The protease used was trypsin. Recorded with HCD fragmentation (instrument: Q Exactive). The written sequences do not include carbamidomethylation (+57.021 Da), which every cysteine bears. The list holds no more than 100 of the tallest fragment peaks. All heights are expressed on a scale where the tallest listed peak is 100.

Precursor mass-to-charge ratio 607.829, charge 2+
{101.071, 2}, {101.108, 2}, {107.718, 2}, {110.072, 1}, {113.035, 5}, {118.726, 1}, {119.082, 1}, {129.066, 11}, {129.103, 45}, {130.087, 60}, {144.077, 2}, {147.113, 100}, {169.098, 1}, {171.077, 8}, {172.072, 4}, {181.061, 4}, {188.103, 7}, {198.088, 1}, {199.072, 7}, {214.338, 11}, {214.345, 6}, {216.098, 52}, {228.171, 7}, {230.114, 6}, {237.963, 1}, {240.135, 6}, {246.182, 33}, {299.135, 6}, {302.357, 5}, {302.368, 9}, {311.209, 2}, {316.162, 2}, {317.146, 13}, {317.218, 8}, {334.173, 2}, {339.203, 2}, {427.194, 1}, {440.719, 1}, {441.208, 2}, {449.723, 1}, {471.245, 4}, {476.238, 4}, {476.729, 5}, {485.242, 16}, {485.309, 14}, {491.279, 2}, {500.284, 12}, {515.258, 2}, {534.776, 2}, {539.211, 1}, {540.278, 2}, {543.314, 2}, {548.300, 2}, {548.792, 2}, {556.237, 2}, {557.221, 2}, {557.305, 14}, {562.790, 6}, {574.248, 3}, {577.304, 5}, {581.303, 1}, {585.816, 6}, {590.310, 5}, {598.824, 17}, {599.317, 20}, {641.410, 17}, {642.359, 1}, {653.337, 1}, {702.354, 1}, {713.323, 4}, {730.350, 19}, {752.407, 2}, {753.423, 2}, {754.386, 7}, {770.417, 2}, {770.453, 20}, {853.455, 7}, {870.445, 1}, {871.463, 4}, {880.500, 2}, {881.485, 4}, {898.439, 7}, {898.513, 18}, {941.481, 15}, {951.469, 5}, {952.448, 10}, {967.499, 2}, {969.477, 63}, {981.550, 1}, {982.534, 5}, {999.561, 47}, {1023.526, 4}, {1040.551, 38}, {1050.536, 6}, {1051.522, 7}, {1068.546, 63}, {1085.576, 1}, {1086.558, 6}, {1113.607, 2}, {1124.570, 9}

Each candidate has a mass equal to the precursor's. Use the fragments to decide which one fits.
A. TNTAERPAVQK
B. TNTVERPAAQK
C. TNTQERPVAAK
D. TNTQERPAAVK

D, namely TNTQERPAAVK. Totals of matched b and y ions: 10 for A, 10 for B, 15 for C and 21 for D.

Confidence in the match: firm
Identified fragments:
147.113  y1
246.182  y2
317.218  y3
485.309  y5
641.410  y6
770.453  y7
898.513  y8
999.561  y9
500.284  y9^2
1113.607  y10
557.305  y10^2
216.098  b2
317.146  b3
574.248  b5
730.350  b6
898.439  b8
449.723  b8^2
969.477  b9
485.242  b9^2
1068.546  b10
534.776  b10^2
129.103  y1-18
130.087  y1-17
228.171  y2-18
753.423  y7-17
880.500  y8-18
881.485  y8-17
981.550  y9-18
982.534  y9-17
491.279  y9-18^2
548.300  y10-18^2
548.792  y10-17^2
198.088  b2-18
199.072  b2-17
299.135  b3-18
427.194  b4-18
556.237  b5-18
557.221  b5-17
713.323  b6-17
440.719  b8-18^2
441.208  b8-17^2
951.469  b9-18
952.448  b9-17
476.238  b9-18^2
476.729  b9-17^2
1050.536  b10-18
1051.522  b10-17
188.103  a2
702.354  a6
870.445  a8
941.481  a9
1040.551  a10
598.824  p-18^2
599.317  p-17^2
169.098  internal PA
230.114  internal TQ
240.135  internal PAA
339.203  internal PAAV
515.258  internal TQER
101.071  immonium Q
101.108  immonium K